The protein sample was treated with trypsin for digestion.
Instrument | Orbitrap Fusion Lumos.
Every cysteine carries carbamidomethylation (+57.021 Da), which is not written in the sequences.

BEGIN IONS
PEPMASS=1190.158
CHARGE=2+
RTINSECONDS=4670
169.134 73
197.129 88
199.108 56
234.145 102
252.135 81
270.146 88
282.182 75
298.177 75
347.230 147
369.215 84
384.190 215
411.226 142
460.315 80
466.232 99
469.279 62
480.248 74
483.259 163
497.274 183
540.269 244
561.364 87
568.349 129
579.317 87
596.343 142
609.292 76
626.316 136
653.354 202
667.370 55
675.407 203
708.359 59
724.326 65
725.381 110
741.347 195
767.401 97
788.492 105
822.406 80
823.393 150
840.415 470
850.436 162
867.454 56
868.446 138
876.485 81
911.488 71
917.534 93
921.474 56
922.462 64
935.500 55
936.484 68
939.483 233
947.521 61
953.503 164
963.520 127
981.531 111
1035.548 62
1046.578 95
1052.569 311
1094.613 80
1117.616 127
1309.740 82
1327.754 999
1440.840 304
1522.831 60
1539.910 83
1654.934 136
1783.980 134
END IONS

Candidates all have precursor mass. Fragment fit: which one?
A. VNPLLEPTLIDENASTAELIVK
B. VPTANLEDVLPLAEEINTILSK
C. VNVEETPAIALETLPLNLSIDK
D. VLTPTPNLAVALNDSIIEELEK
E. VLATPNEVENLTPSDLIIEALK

Choice B, VPTANLEDVLPLAEEINTILSK.

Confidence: 0.99
Peak labels:
y2 +SK	234.145
y3 +L	347.230
y4 +I	460.315
y5 +T	561.364
y6 +N	675.407
y7 +I	788.492
y8 +E	917.534
y9 +E	1046.578
y10 +A	1117.616
y12 +PL	1327.754
y13 +L	1440.840
y14 +V	1539.910
y15 +D	1654.934
y16 +E	1783.980
b2 +VP	197.129
b3 +T	298.177
b4 +A	369.215
b5 +N	483.259
b6 +L	596.343
b7 +E	725.381
b8 +D	840.415
b9 +V	939.483
b10 +L	1052.569
y12-H2O	1309.740
b5-NH3	466.232
b6-NH3	579.317
b7-NH3	708.359
b8-H2O	822.406
b8-NH3	823.393
b9-H2O	921.474
b9-NH3	922.462
b10-NH3	1035.548
a2	169.134
a6	568.349
a9	911.488
int PT	199.108
int PTA-H2O	252.135
int PTA	270.146
int PLA	282.182
int PTAN	384.190
int PLAE	411.226
int PTANL	497.274
int PLAEE	540.269
int PTANLE	626.316
int PLAEEI	653.354